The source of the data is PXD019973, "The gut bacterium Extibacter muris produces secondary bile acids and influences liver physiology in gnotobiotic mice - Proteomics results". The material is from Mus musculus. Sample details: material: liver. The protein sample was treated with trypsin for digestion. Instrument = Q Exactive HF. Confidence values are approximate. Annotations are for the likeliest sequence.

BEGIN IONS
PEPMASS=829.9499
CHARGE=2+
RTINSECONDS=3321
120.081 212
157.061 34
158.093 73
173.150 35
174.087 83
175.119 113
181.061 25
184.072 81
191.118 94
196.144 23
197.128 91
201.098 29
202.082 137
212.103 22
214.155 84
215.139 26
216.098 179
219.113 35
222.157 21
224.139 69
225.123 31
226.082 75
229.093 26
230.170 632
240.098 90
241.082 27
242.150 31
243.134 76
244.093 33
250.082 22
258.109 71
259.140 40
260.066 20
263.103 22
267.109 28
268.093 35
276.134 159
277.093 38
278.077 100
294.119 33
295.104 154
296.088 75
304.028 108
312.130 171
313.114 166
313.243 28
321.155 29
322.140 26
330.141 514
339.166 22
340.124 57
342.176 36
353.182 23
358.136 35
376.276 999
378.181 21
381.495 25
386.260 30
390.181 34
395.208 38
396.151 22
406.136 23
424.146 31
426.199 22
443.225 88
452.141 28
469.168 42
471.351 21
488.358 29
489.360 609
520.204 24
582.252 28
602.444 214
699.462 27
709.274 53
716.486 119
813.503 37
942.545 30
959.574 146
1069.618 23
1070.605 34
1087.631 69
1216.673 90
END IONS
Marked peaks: y1 +K(tmt) at 376.28 | y2 +L at 489.36 | y3 +L at 602.44 | y4 +N at 716.49 | y6 +EN at 959.57 | y7 +Q at 1087.63 | y8 +E at 1216.67 | b2 +NS at 202.08 | b3 +Q at 330.14 | b4 +L at 443.23 | y2-H2O at 471.35 | y4-NH3 at 699.46 | y5-NH3 at 813.50 | y6-NH3 at 942.55 | y7-H2O at 1069.62 | y7-NH3 at 1070.61 | b2-H2O at 184.07 | b3-H2O at 312.13 | b3-NH3 at 313.11 | b4-NH3 at 426.20 | a2 at 174.09 | NN-CO internal at 201.10 | QL-CO internal at 214.16 | LE-CO internal at 215.14 | SQ internal at 216.10 | LE-H2O internal at 225.12 | EN-H2O internal at 226.08 | NN internal at 229.09 | EQ-H2O internal at 240.10 | QL internal at 242.15 | LE internal at 243.13 | EN internal at 244.09 | EQ internal at 258.11 | ENN-H2O internal at 340.12 | NNL internal at 342.18 | ENN internal at 358.14 | whole tag at 230.17
Best match: NSQLEQENNLLK(tmt)
Probability correct: 99%
Modified residues: a TMT 6/10/11-plex tag on K12
Chemical formula: C67[13C]4H120N19[15N]O25
Error: +0.9 ppm
Cleavages seen: 9 of 11
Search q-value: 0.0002
From protein: TSC22 domain family protein 1 (Tsc22d1, P62500)
Protein's organism: Mus musculus
Stretches of unproven order: N1-S2, E7-N8